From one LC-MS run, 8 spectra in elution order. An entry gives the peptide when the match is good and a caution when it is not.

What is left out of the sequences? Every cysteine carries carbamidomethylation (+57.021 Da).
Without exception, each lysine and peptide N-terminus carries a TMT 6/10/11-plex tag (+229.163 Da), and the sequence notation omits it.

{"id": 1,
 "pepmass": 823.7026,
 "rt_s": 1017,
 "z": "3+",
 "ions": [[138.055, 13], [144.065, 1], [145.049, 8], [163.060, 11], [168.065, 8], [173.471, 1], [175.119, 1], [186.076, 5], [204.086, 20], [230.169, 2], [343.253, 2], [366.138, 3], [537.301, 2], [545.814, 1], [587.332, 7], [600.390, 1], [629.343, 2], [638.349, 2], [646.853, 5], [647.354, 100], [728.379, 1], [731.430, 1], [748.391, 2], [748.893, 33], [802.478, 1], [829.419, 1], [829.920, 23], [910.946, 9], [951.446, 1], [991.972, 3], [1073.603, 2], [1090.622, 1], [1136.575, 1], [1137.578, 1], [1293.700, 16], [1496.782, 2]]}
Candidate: LSGLMAN[Glycan:HexNAc2Hex6]R, probability 90%
Calculated mass: 2468.0924 Da
Precursor mass error: -2.6 ppm
Cleavages seen: 4 of 7
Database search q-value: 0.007
Species: Chaetomium thermophilum
Precursor neutral mass: 2468.086 Da
Ions assigned:
* 138.055 = HexNAc fragment oxonium
* 144.065 = HexNAc fragment oxonium
* 168.065 = HexNAc-2H2O oxonium
* 175.119 = y1
* 186.076 = HexNAc-H2O oxonium
* 204.086 = HexNAc oxonium
* 230.169 = tag ion
* 343.253 = b1
* 366.138 = HexHexNAc oxonium
* 545.814 = Y0(2+)
* 600.390 = b4
* 647.354 = Y1(2+)
* 731.430 = b5
* 748.893 = Y2(2+)
* 829.920 = Y3(2+)
* 910.946 = Y4(2+)
* 991.972 = Y5(2+)
* 1090.622 = Y0
* 1293.700 = Y1
* 1496.782 = Y2

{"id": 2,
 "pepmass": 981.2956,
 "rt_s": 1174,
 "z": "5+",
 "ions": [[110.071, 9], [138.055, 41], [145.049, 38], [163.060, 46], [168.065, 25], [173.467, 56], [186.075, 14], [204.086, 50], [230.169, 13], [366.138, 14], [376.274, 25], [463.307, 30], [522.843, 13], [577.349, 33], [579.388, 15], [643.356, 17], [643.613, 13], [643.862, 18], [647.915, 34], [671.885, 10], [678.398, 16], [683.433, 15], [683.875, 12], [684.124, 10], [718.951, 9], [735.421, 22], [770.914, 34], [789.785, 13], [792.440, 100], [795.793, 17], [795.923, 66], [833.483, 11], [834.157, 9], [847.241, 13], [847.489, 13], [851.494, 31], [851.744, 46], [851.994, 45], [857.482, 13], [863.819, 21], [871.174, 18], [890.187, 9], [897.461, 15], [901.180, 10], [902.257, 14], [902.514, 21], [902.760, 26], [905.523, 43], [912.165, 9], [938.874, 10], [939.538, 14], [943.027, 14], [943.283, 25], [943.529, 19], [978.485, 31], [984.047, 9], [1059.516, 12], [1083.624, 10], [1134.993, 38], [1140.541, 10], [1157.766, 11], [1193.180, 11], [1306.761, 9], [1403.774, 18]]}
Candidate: no peptide assigned
Precursor neutral mass: 4901.442 Da

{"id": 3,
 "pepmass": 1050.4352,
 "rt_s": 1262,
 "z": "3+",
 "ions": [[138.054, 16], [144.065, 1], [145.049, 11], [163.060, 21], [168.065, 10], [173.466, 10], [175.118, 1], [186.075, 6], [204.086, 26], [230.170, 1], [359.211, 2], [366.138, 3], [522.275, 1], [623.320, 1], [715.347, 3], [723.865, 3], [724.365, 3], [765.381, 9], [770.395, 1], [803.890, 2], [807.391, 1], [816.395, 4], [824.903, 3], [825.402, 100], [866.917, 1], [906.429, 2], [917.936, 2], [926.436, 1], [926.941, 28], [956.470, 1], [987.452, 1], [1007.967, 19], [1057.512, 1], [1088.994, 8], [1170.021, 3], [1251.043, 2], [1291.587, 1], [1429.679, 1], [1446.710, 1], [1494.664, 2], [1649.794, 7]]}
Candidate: EYTFWTTN[Glycan:HexNAc2Hex8]R, probability 90%
Calculated mass: 3148.2956 Da
Precursor mass error: -3.7 ppm
Cleavages seen: 7 of 8
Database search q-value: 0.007
Species: Chaetomium thermophilum
Precursor neutral mass: 3148.284 Da
Ions assigned:
* 138.054 = HexNAc fragment oxonium
* 144.065 = HexNAc fragment oxonium
* 168.065 = HexNAc-2H2O oxonium
* 175.118 = y1
* 186.075 = HexNAc-H2O oxonium
* 204.086 = HexNAc oxonium
* 230.170 = tag ion
* 359.211 = b1
* 366.138 = HexHexNAc oxonium
* 522.275 = b2
* 623.320 = b3
* 723.865 = Y0(2+)
* 724.365 = Y0(2+) M+1
* 770.395 = b4
* 825.402 = Y1(2+)
* 926.941 = Y2(2+)
* 956.470 = b5
* 1007.967 = Y3(2+)
* 1057.512 = b6
* 1088.994 = Y4(2+)
* 1170.021 = Y5(2+)
* 1446.710 = Y0
* 1649.794 = Y1

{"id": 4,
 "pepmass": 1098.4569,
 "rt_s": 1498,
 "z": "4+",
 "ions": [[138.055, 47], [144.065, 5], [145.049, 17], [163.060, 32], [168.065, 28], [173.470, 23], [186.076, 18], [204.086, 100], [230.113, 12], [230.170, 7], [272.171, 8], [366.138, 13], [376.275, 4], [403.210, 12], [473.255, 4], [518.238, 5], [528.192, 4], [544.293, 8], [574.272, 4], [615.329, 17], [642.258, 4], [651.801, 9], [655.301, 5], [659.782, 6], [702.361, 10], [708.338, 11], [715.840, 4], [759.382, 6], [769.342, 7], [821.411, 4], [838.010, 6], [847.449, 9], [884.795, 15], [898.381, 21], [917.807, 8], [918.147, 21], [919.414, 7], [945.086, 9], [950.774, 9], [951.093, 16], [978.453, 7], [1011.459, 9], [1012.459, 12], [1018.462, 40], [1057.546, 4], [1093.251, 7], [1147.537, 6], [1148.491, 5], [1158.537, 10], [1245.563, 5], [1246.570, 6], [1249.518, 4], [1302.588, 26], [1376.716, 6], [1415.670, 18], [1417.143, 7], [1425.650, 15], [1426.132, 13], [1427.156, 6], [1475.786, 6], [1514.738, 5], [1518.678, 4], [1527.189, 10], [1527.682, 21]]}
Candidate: NEAASGCN[Glycan:HexNAc2Hex7]DTSVLGSFIENHDMPR, probability 90%
Calculated mass: 4389.8197 Da
Precursor mass error: -4.8 ppm
Cleavages seen: 20 of 23
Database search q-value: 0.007
Species: Chaetomium thermophilum
Precursor neutral mass: 4389.798 Da
Ions assigned:
* 138.055 = HexNAc fragment oxonium
* 144.065 = HexNAc fragment oxonium
* 168.065 = HexNAc-2H2O oxonium
* 186.076 = HexNAc-H2O oxonium
* 204.086 = HexNAc oxonium
* 230.113 = internal AAS
* 230.170 = tag ion
* 272.171 = y2
* 366.138 = HexHexNAc oxonium
* 403.210 = y3
* 473.255 = b2
* 518.238 = y4
* 528.192 = Hex2HexNAc oxonium
* 544.293 = b3
* 615.329 = b4
* 651.801 = y11(2+)
* 655.301 = y5
* 702.361 = b5
* 708.338 = y12(2+)
* 759.382 = b6
* 769.342 = y6
* 898.381 = y7
* 919.414 = b7
* 950.774 = Y0(3+)
* 1011.459 = y8
* 1018.462 = Y1(3+)
* 1148.491 = b9
* 1158.537 = y9
* 1245.563 = y10
* 1246.570 = y10 M+1
* 1249.518 = b10
* 1302.588 = y11
* 1415.670 = y12
* 1425.650 = Y0(2+)
* 1514.738 = y13
* 1527.189 = Y1(2+)
* 1527.682 = Y1(2+) M+1

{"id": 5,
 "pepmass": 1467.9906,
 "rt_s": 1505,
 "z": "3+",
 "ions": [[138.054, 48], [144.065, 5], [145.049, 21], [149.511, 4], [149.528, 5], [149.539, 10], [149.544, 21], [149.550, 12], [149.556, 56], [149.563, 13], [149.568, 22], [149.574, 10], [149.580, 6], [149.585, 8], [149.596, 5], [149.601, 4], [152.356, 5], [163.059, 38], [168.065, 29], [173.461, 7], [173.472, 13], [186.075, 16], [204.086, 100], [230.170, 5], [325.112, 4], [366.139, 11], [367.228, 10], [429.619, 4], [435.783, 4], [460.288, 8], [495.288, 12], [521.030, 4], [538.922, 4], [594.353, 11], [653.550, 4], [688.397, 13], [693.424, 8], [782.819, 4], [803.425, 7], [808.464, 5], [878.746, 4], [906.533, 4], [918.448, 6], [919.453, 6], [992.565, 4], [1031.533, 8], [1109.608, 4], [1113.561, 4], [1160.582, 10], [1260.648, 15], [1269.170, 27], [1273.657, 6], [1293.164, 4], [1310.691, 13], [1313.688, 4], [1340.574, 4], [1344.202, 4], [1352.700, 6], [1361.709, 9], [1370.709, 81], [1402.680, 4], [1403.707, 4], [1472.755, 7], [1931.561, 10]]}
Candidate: HQVVN[Glycan:HexNAc2Hex9]VTQEIEIDDVEALTR, probability 90%
Calculated mass: 4400.9677 Da
Precursor mass error: -4.0 ppm
Cleavages seen: 12 of 19
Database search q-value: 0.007
Species: Chaetomium thermophilum
Precursor neutral mass: 4400.950 Da
Ions assigned:
* 138.054 = HexNAc fragment oxonium
* 144.065 = HexNAc fragment oxonium
* 168.065 = HexNAc-2H2O oxonium
* 186.075 = HexNAc-H2O oxonium
* 204.086 = HexNAc oxonium
* 230.170 = tag ion
* 366.139 = HexHexNAc oxonium
* 367.228 = b1
* 460.288 = y4
* 495.288 = b2
* 594.353 = b3
* 688.397 = y6
* 693.424 = b4
* 803.425 = y7
* 906.533 = b6
* 918.448 = y8
* 919.453 = y8 M+1
* 1031.533 = y9
* 1160.582 = y10
* 1269.170 = Y0(2+)
* 1273.657 = y11
* 1370.709 = Y1(2+)

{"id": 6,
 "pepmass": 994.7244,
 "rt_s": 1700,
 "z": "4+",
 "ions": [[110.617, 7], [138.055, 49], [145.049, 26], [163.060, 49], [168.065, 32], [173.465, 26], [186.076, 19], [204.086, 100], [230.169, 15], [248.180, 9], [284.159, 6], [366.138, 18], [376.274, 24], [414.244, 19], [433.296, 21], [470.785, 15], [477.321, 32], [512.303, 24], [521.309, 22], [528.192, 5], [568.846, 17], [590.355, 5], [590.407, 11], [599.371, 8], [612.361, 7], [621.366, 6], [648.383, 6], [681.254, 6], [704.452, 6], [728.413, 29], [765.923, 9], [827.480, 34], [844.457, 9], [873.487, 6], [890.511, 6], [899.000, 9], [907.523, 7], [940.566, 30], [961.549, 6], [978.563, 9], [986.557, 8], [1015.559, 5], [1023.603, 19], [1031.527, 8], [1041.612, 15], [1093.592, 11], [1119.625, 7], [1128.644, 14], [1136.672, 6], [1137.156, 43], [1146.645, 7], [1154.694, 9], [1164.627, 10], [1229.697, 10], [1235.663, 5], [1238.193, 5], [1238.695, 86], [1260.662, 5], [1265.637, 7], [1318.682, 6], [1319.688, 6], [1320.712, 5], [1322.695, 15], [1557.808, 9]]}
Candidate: QIQEVLTLSAADAN[Glycan:HexNAc2Hex8]LTK, probability 90%
Calculated mass: 3974.8857 Da
Precursor mass error: -4.3 ppm
Cleavages seen: 12 of 16
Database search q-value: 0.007
Species: Chaetomium thermophilum
Precursor neutral mass: 3974.868 Da
Ions assigned:
* 138.055 = HexNAc fragment oxonium
* 168.065 = HexNAc-2H2O oxonium
* 186.076 = HexNAc-H2O oxonium
* 204.086 = HexNAc oxonium
* 230.169 = tag ion
* 366.138 = HexHexNAc oxonium
* 376.274 = y1
* 477.321 = y2
* 528.192 = Hex2HexNAc oxonium
* 590.407 = y3
* 599.371 = b3
* 704.452 = y4
* 728.413 = b4
* 827.480 = b5
* 873.487 = y6-17
* 890.511 = y6
* 940.566 = b6
* 961.549 = y7
* 1015.559 = y8-17
* 1023.603 = b7-18
* 1041.612 = b7
* 1119.625 = y9
* 1137.156 = Y0(2+)
* 1154.694 = b8
* 1238.695 = Y1(2+)

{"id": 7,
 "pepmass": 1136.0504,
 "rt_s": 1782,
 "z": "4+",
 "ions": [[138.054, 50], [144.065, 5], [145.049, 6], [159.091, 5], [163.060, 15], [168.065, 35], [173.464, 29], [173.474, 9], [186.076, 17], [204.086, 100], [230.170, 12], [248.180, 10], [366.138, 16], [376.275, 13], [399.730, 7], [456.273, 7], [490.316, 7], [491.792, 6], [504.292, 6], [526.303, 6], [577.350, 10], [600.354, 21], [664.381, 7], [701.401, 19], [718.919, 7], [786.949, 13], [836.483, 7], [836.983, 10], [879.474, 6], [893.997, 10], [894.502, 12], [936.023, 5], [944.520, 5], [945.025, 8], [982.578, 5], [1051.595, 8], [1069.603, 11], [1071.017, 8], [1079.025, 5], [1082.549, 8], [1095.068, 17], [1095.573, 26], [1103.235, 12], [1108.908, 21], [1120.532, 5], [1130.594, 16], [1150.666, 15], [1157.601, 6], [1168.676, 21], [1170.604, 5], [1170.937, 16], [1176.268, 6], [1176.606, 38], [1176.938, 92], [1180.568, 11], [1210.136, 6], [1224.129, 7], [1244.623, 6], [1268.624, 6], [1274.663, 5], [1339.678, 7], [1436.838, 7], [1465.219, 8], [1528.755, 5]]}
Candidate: AIADTPLASVPIGHVDTWDAWTN[Glycan:HexNAc2Hex5]SSNK, probability 90%
Calculated mass: 4540.1421 Da
Precursor mass error: +6.7 ppm
Cleavages seen: 16 of 26
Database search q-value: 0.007
Species: Chaetomium thermophilum
Precursor neutral mass: 4540.172 Da
Ions assigned:
* 138.054 = HexNAc fragment oxonium
* 144.065 = HexNAc fragment oxonium
* 159.091 = imm(W)
* 168.065 = HexNAc-2H2O oxonium
* 186.076 = HexNAc-H2O oxonium
* 204.086 = HexNAc oxonium
* 230.170 = tag ion
* 366.138 = HexHexNAc oxonium
* 376.275 = y1
* 490.316 = y2
* 504.292 = internal PIGHV
* 577.350 = y3
* 600.354 = b4
* 664.381 = y4
* 701.401 = b5
* 786.949 = b14(2+)
* 836.483 = b15(2+)
* 836.983 = b15(2+) M+1
* 879.474 = y6
* 893.997 = b16(2+)
* 894.502 = b16(2+) M+1
* 944.520 = b17(2+)
* 945.025 = b17(2+) M+1
* 982.578 = b8
* 1051.595 = b9-18
* 1069.603 = b9
* 1079.025 = y17(2+)
* 1095.068 = b19(2+)
* 1095.573 = b19(2+) M+1
* 1108.908 = Y0(3+)
* 1130.594 = b20(2+)
* 1150.666 = b10-18
* 1168.676 = b10
* 1176.606 = Y1(3+)
* 1176.938 = Y1(3+) M+1

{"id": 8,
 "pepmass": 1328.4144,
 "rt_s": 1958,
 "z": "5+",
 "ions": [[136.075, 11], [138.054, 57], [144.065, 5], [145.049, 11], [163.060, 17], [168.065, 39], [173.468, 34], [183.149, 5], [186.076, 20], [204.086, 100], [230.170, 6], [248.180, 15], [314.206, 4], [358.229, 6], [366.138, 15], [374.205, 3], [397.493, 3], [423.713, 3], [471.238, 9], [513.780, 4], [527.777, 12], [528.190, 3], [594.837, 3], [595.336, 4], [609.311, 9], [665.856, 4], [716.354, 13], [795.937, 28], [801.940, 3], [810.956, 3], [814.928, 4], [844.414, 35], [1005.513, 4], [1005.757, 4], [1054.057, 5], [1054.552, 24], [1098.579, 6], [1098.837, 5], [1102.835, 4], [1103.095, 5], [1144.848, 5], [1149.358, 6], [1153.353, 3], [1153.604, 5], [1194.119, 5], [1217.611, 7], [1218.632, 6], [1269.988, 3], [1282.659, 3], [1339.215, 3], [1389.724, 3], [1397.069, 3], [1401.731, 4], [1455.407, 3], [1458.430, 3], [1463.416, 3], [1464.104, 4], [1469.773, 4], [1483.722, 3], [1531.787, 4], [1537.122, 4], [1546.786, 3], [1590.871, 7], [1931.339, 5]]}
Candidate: unidentified
Precursor neutral mass: 6637.036 Da

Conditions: Taxon: Thermochaetoides thermophila. Protein cleavage by trypsin. Data were collected with HCD fragmentation on Q Exactive Plus.